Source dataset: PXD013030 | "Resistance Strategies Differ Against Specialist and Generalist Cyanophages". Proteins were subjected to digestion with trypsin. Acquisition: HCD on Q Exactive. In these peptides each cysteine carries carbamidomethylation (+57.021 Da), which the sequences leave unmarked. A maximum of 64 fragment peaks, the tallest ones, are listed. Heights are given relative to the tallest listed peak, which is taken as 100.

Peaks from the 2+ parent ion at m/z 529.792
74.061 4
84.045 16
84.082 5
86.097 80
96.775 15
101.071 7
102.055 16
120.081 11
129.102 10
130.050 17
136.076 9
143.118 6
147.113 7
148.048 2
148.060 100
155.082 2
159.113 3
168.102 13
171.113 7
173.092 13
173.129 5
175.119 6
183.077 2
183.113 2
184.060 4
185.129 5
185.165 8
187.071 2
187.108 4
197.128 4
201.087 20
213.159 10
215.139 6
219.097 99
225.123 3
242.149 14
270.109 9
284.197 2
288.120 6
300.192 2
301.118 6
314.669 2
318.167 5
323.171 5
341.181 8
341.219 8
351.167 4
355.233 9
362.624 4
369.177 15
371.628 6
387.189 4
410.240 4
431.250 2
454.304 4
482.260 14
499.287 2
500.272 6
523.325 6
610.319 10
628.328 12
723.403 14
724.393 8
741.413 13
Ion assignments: y1 = 148.060, y2 = 219.097, y3 = 318.167, y4 = 431.250, b2 = 201.087, b3 = 288.120, b4 = 387.189, b5 = 500.272, b6 = 628.328, b7 = 741.413, y1-H2O = 130.050, b2-H2O = 183.077, b3-H2O = 270.109, b4-H2O = 369.177, b5-H2O = 482.260, b6-H2O = 610.319, b7-H2O = 723.403, b7-NH3 = 724.393, a1 = 102.055, a2 = 173.092, int(VA-CO) = 143.118, int(SV-CO) = 159.113, int(VA) = 171.113, int(VL-CO) = 185.165, int(SV) = 187.108, int(VL) = 213.159, int(LQ) = 242.149, int(LVA) = 284.197, int(SVL) = 300.192, int(VLQ) = 341.219, int(LQL) = 355.233, int(VLQL) = 454.304, imm. E-H2O = 84.045, imm. L/I = 86.097, imm. Q = 101.071
Possible peptides:
1. EASVLQLVAE: 0.99
Elemental formula: C46H79N11O17; Intensity explained: 78%; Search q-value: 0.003; Observed mass: 1057.569 Da; Cleavage: one end was not made by the enzyme; Order not fixed by the main ion series: E1-A2